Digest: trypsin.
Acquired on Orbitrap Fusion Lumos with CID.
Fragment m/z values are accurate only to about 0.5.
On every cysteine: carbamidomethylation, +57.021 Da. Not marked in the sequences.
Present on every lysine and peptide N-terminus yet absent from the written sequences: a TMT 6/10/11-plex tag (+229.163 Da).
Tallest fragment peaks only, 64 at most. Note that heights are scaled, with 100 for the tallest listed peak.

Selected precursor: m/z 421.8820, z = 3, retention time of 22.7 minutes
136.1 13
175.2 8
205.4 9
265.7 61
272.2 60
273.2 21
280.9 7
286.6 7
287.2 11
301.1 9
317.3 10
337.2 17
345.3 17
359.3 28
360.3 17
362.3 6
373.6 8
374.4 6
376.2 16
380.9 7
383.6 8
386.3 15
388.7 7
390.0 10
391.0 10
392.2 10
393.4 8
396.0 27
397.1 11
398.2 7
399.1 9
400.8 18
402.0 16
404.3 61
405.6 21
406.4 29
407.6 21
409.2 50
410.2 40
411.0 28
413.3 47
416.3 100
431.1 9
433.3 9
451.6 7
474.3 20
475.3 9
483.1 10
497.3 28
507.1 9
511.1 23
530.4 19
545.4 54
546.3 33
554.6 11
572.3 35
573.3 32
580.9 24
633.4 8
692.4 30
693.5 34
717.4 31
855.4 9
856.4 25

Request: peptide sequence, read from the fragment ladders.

Precursor: m/z 421.8820; charge: 3+; neutral mass: 1262.624 Da.

The y ions, taken from the C-terminus, build up from water plus a proton (19.018):
y1 175.2: +156.2 = R
y2 272.2: +97.0 = P
y3 409.2: +137.0 = H
y4 572.3: +163.1 = Y
Difference between MH+ and the last y ion: 691.3 = a gap that this step does not resolve

b series, read from the N-terminus, starting from a proton (1.007):
b1 345.3: +344.3 = D with the terminal +229.16
b2 474.3: +129.0 = E
b4 692.4: +218.1 = a mass that would fit A + F, or A + M(+15.99), or M + S
b5 855.4: +163.0 = Y
The last b ion falls 390.2 short of MH+ minus water, which corresponds to a gap that this step does not resolve

Combined: DE<gap 218.1>YHPR. These steps give only the mass of each gap.

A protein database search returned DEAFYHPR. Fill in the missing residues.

218.1 = AF (calculated 218.106)
The peptide's calculated mass is 1262.625 Da.

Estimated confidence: 99%
Peak annotations: 416.3 p-H2O+++ | 272.2 y2 | 545.4 b7++ or b3 | 409.2 y3 | 572.3 y4 | 692.4 b4 | 396.0 y6++ | 474.3 b2 | 345.3 b1 | 136.1 immonium Y | 317.3 a1 | 855.4 b5 | 205.4 y3++ | 175.2 y1 | 286.6 y4++